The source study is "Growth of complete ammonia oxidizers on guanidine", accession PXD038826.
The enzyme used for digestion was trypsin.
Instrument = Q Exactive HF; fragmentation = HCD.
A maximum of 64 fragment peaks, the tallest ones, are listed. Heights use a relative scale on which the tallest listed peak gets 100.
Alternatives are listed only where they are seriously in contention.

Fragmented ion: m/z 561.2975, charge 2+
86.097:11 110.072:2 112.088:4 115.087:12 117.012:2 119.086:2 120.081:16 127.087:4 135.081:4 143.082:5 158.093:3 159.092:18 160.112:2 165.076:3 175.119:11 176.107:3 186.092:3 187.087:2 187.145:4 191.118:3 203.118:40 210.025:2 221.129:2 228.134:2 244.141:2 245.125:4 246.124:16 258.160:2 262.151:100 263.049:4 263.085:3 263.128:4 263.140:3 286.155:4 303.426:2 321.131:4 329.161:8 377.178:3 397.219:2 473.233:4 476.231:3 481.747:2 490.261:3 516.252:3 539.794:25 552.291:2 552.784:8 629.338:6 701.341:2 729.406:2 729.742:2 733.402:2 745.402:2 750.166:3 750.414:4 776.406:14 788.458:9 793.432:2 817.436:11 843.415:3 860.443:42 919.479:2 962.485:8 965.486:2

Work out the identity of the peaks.
m/z 175.12: y1 +R
m/z 262.15: y2 +S
m/z 377.18: y3 +D
m/z 793.43: y6 +FIR
m/z 397.22: y6^2+
m/z 490.26: y7^2+ +W
m/z 143.08: b1 +(carb)-V
m/z 329.16: b2 +W
m/z 476.23: b3 +F
m/z 860.44: b6 +IRD
m/z 158.09: y1-17
m/z 244.14: y2-18
m/z 245.13: y2-17
m/z 516.25: y4-17
m/z 629.34: y5-17
m/z 776.41: y6-17
m/z 962.49: y7-17
m/z 481.75: y7-17^2+
m/z 843.42: b6-17
m/z 115.09: a1
m/z 552.29: precursor-18^2+
m/z 552.78: precursor-17^2+
m/z 86.10: L/I immonium
m/z 112.09: R-17 immonium
m/z 120.08: F immonium
m/z 159.09: W immonium

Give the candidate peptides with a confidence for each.
(carb)-VWFIRDSR
Estimated confidence: highly likely
Other contenders: none found

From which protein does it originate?
Copper amine oxidase catalytic domain-containing protein (NITINOP_2912, A0A0S4KTX0), residues 222 to 229.